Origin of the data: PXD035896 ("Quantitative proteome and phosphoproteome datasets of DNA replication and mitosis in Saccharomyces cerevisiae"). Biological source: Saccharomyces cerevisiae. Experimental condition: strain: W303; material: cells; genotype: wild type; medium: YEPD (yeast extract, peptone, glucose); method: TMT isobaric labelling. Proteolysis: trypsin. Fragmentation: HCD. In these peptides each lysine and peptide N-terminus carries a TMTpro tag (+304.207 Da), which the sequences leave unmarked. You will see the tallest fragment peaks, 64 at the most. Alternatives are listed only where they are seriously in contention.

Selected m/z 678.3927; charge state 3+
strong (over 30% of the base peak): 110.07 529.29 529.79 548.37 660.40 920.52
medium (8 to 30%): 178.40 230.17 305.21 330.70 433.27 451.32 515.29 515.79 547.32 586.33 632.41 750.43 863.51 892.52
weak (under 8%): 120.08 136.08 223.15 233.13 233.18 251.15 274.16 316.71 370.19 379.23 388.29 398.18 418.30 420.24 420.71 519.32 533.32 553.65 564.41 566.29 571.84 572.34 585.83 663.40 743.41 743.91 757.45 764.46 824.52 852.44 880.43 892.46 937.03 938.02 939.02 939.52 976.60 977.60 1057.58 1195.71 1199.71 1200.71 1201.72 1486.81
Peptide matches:
#1 QNLPYHLLSDPK (confidence 99%)
PTMs: only the fixed ones
Monoisotopic mass: 2032.1603 Da
Explained intensity: 70%
Protein: Peroxiredoxin DOT5 (DOT5, P40553)
Taxon: Saccharomyces cerevisiae
Precursor neutral mass: 2032.156 Da
Explained peaks:
548.37  y(2)
920.52  b(5)
110.07  imm. H
660.40  b(3)
529.79  b(6)++ isotope
529.29  b(6)++
547.32  b(2)
451.32  y(1)
863.51  y(5)
750.43  y(4)
586.33  b(7)++ isotope
892.52  a(5)
305.21  cleaved tag
632.41  a(3)
433.27  b(1)
251.15  HL internal
585.83  b(7)++
663.40  y(3)
223.15  HL-CO internal
977.60  y(6) isotope
398.18  PYH internal
976.60  y(6)
757.45  b(4)
1057.58  b(6)
519.32  a(2)
136.08  imm. Y
743.41  b(10)++